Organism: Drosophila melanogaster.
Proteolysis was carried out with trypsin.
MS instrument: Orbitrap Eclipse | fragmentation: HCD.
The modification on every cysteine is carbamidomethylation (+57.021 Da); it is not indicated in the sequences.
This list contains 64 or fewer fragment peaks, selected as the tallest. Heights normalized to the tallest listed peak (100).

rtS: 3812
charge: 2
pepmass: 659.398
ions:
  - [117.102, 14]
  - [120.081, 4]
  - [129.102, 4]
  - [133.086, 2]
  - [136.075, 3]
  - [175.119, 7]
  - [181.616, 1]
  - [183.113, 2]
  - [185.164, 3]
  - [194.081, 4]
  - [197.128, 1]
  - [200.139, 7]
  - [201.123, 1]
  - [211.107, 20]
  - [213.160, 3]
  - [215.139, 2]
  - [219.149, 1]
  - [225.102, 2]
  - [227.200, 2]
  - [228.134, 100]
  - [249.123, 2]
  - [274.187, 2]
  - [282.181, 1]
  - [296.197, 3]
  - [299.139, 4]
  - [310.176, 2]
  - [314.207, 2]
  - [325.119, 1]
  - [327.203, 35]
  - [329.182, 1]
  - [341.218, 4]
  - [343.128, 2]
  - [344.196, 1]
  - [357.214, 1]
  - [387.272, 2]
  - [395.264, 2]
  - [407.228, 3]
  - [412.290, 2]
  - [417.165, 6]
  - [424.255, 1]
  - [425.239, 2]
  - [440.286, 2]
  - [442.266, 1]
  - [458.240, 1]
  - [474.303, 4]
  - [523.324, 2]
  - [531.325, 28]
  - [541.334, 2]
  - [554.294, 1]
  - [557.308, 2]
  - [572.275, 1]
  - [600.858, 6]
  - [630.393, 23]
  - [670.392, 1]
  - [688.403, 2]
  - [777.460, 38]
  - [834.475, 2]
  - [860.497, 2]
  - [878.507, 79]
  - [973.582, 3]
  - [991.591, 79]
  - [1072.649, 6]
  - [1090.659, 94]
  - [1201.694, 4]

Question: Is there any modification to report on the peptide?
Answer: No modifications to list.

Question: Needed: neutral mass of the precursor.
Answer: 1316.781 Da; that is (m/z − 1.00728) times 2.

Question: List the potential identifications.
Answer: VQVLTFVGSLVR (99%)

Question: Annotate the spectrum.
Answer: 120.08 is F immonium, 175.12 is y1, 183.11 is int(SL-H2O), 185.16 is int(VL-CO), 197.13 is int(LT-H2O), 200.14 is a2, 201.12 is int(SL), 211.11 is b2-NH3, 213.16 is int(VL), 215.14 is int(LT), 228.13 is b2, 249.12 is int(TF), 274.19 is y2, 296.20 is int(VLT-H2O), 310.18 is b3-NH3, 314.21 is int(VLT), 327.20 is b3, 341.22 is int(QVL), 357.21 is int(VGSL), 387.27 is y3, 412.29 is a4, 440.29 is b4, 442.27 is int(QVLT), 474.30 is y4, 523.32 is b5-H2O, 531.33 is y5, 541.33 is b5, 600.86 is y11-H2O^2, 630.39 is y6, 670.39 is b6-H2O, 688.40 is b6, 777.46 is y7, 860.50 is y8-H2O, 878.51 is y8, 973.58 is y9-H2O, 991.59 is y9, 1072.65 is y10-H2O, 1090.66 is y10, 1201.69 is y11-NH3